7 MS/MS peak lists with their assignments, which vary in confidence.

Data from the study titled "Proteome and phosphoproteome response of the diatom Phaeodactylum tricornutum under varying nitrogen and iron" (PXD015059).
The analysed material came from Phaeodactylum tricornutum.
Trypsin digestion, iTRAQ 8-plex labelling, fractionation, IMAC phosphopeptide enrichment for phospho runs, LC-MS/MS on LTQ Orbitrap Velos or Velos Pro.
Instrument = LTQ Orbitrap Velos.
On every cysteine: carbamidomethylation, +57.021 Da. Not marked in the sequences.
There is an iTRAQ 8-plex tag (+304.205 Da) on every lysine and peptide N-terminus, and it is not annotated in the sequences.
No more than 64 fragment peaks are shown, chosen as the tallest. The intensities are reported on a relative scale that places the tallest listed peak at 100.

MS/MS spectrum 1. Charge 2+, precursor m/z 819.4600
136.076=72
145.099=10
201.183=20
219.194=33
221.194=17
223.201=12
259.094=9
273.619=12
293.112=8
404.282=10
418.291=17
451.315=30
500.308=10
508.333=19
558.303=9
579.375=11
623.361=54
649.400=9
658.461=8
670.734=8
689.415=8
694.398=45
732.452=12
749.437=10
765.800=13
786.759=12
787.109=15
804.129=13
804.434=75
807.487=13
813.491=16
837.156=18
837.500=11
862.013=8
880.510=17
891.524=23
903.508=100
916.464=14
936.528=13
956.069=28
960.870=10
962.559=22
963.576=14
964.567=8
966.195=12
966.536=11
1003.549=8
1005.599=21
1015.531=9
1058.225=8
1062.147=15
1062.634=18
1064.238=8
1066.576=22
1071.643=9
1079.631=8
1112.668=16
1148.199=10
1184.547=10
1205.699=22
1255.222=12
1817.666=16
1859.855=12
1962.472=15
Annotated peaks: -
Leading candidate: none found
Precursor neutral mass: 1636.905 Da

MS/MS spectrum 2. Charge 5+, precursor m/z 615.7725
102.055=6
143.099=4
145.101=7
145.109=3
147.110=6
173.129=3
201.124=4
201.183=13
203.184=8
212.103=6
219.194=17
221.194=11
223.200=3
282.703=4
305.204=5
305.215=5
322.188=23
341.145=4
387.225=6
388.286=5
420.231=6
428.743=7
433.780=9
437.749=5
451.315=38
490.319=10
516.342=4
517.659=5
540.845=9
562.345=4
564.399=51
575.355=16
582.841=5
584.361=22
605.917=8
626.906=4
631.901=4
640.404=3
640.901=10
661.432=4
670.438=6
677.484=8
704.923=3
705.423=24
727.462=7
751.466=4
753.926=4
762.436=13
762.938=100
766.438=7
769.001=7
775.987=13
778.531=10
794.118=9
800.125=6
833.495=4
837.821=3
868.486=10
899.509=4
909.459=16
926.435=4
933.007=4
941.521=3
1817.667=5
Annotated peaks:
  762.938 b8^2+
  564.399 y2
  451.315 y1
  705.423 b7^2+
  584.361 b5^2+
  575.355 b5-H2O^2+
  775.987 y8^2+
  778.531 y4
  490.319 b3^2+
  868.486 b10^2+
  640.901 b6^2+
  540.845 b4^2+
  433.780 b2^2+
  677.484 y3
  605.917 y5^2+
  727.462 y7^2+
  766.438 b12^3+
  212.103 internal-PN
  670.438 y6^2+
  800.125 b13^3+
  102.055 imm. E
  517.659 y8^3+
  305.215 cleaved tag
  631.901 b6-H2O^2+
  341.145 internal-PNE
  933.007 b11^2+
  282.703 y2^2+
  753.926 b8-H2O^2+
  562.345 internal-EK
  833.495 y9^2+
  201.124 internal-SI
  661.432 y6-H2O^2+
  837.821 b14^3+
  173.129 internal-SI-CO
Leading candidate: KELTSIEDPNEKTLLK - 0.99
Molecular formula: C109[13C]28H236N32[15N]4O41
Precursor neutral mass: 3073.826 Da

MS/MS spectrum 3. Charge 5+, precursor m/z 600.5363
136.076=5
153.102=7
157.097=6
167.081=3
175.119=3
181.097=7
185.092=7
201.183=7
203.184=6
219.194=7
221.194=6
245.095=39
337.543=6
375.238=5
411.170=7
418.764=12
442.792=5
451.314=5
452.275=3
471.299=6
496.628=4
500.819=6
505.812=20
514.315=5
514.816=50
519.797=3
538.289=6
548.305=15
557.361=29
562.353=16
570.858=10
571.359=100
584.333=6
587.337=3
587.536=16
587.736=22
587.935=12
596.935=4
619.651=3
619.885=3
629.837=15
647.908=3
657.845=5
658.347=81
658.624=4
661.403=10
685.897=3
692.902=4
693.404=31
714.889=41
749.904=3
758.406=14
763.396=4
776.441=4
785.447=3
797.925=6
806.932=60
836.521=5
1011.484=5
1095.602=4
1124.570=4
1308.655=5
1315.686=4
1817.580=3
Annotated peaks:
  571.359 b5^2+
  658.347 y9^2+
  806.932 y12^2+
  514.816 b4^2+
  714.889 y10^2+
  245.095 internal-PM[Oxidation]
  693.404 b7^2+
  587.736 parent-CH4SO^5+ isotope
  505.812 b4-H2O^2+
  587.536 parent-CH4SO^5+
  562.353 b5-H2O^2+
  548.305 y7^2+
  629.837 y8^2+
  758.406 y11^2+
  418.764 y4^2+
  587.935 parent-CH4SO^5+ 2nd isotope
  185.092 internal-PS
  471.299 b3^2+
  157.097 internal-PS-CO
  797.925 y12-H2O^2+
  538.289 y12^3+
  836.521 y4
  442.792 b2^2+
  136.076 imm. Y
  1315.686 y9
  1095.602 y7
  776.441 b9-H2O^2+
  596.935 parent-NH3^5+
  619.651 y14^3+
  619.885 b6^2+
  167.081 internal-PS-H2O
  785.447 b9^2+
  175.119 y1
  519.797 y6^2+
  452.275 b1
Leading candidate: FKGSIPM[Oxidation]PSIGYGSDKQTR isolated at M+1 - 0.95
Molecular formula: C112[13C]21H217N34[15N]3O38S
Precursor neutral mass: 2997.645 Da (M+1 peak)

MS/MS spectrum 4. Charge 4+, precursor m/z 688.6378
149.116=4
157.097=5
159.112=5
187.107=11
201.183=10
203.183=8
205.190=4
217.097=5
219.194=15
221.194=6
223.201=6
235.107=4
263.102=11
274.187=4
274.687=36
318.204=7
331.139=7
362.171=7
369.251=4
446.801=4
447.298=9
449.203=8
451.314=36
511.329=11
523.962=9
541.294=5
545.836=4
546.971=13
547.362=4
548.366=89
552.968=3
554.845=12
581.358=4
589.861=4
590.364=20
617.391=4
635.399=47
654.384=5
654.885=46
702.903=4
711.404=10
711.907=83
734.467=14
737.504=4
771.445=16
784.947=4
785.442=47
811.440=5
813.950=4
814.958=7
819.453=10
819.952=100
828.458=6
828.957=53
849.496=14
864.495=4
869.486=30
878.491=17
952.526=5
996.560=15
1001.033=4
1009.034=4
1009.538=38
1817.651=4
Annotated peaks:
  819.952 b10-H2O^2+
  548.366 y2
  711.907 b8^2+
  828.957 b10^2+
  785.442 b9^2+
  635.399 y3
  654.885 b7^2+
  1009.538 b13^2+
  451.314 y1
  274.687 y2^2+
  869.486 b11-H2O^2+
  590.364 b6^2+
  878.491 b11^2+
  996.560 y6
  734.467 y4
  849.496 y5
  554.845 b5^2+
  263.102 internal-FD
  187.107 internal-SV
  511.329 b4^2+
  447.298 b3^2+
  449.203 internal-SVFD
  318.204 y3^2+
  362.171 internal-VFD
  157.097 internal-GV
  217.097 internal-FS-H2O
  159.112 internal-SV-CO
  737.504 b1
  545.836 b5-H2O^2+
  581.358 b6-H2O^2+
  1001.033 b13-NH3^2+
  235.107 internal-FS
  617.391 y3-H2O
  702.903 b8-H2O^2+
Leading candidate: KGVQSAENFSVFDVSPK - 0.99
Molecular formula: C103[13C]21H199N30[15N]3O36
Precursor neutral mass: 2750.522 Da

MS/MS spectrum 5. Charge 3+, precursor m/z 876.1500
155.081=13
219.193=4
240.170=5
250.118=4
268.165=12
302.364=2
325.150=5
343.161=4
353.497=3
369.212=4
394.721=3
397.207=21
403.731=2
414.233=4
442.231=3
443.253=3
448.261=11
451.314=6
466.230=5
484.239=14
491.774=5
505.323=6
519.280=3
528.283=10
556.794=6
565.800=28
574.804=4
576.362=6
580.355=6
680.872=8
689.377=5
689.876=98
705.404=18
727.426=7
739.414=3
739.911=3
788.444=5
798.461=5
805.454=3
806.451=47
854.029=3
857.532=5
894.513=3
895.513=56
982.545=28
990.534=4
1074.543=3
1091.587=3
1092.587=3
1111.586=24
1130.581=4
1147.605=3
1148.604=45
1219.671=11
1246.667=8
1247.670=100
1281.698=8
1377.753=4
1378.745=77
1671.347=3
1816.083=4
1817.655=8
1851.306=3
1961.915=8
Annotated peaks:
  1247.670 b10
  689.876 y10^2+
  1378.745 y10
  895.513 y5
  806.451 b5
  1148.604 b9
  982.545 y6
  1111.586 y7
  397.207 internal-PGIE
  705.404 b4
  484.239 internal-PGIES
  155.081 internal-PG
  268.165 internal-PGI
  1219.671 a10
  448.261 y5^2+
  680.872 y10-H2O^2+
  1281.698 y9
  727.426 y3
  580.355 y2
  451.314 y1
  505.323 b2
  576.362 b3
  788.444 b5-H2O
  491.774 y6^2+
  798.461 y4
  343.161 internal-PSTG
  990.534 b7
  1092.587 b8 isotope
  1091.587 b8
  442.231 internal-PSTGV
  739.911 y11^2+ isotope
  739.414 y11^2+
Leading candidate: TVAETPSTGVPGIESPAFEK isolated at M+1 - 0.99
Molecular formula: C103[13C]14H189N27[15N]2O38
Precursor neutral mass: 2625.428 Da (M+1 peak)

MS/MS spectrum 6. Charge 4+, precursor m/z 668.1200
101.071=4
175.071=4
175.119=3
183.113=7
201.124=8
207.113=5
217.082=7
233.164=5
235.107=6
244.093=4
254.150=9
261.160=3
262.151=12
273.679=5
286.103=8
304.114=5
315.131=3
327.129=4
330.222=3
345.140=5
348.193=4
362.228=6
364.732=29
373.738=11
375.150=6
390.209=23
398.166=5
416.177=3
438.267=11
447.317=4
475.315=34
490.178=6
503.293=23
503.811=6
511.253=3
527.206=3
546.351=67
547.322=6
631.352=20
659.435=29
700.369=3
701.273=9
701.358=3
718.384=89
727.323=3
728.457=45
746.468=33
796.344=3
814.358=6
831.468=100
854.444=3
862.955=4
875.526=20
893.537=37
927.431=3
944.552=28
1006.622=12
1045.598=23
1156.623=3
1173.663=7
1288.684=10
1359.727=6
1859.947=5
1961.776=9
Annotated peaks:
  831.468 y7
  718.384 y6
  546.351 b3
  728.457 b5-H2O
  893.537 b6
  475.315 b2
  746.468 b5
  659.435 b4
  944.552 y8
  1045.598 y9
  503.293 y4
  390.209 y3
  875.526 b6-H2O
  631.352 y5
  1006.622 b7
  262.151 y2
  1288.684 y11
  201.124 internal-IS
  286.103 internal-SSE-H2O
  217.082 internal-SE
  183.113 internal-IS-H2O
  1173.663 y10
  362.228 b1
  375.150 internal-SSEA
  1359.727 y12
  235.107 internal-SF
  207.113 internal-SF-CO
  233.164 internal-FI-CO
  304.114 internal-SSE
  345.140 internal-DQT
  447.317 a2
  327.129 internal-DQT-H2O
  244.093 internal-DQ
  101.071 imm. Q
  348.193 internal-ISF
  175.071 internal-SS
  416.177 internal-ADQT
  700.369 y6-H2O
  261.160 internal-FI
  701.358 y6-NH3
  175.119 y1
  315.131 internal-ADQ
  1156.623 y10-NH3
Leading candidate: GIAISFISSEADQTILSQIQSR isolated at M+1 - 0.99
Molecular formula: C109[13C]7H194N31[15N]O39
Precursor neutral mass: 2668.451 Da (M+1 peak)

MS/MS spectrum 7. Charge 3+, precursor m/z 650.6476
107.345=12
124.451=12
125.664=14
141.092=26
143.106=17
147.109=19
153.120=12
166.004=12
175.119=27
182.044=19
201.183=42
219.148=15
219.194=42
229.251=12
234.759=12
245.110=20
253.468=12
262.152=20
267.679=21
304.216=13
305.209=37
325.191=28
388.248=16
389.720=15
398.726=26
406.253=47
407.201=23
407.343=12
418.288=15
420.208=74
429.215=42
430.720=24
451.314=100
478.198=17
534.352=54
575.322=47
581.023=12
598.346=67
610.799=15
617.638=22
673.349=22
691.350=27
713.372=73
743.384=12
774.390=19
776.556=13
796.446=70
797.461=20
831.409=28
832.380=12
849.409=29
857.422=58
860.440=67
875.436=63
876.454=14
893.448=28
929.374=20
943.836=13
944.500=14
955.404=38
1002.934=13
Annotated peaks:
  451.314 y1
  713.372 y3
  796.446 y4-CH4SO
  860.440 y4
  598.346 y2
  534.352 y2-CH4SO
  406.253 b1
  305.209 cleaved tag
  893.448 b6-H3PO4
  691.350 b4-H3PO4
  398.726 y4-CH4SO^2+
  430.720 y4^2+
  797.461 y4-CH4SO isotope
Leading candidate: TTS[Phospho]DTTVFDM[Oxidation]K - 0.70; else TT[Phospho]SDTTVFDM[Oxidation]K - 0.15; else TTSDT[Phospho]TVFDM[Oxidation]K - 0.10
Too few site-determining ions to place the modification firmly.
Precursor neutral mass: 1948.921 Da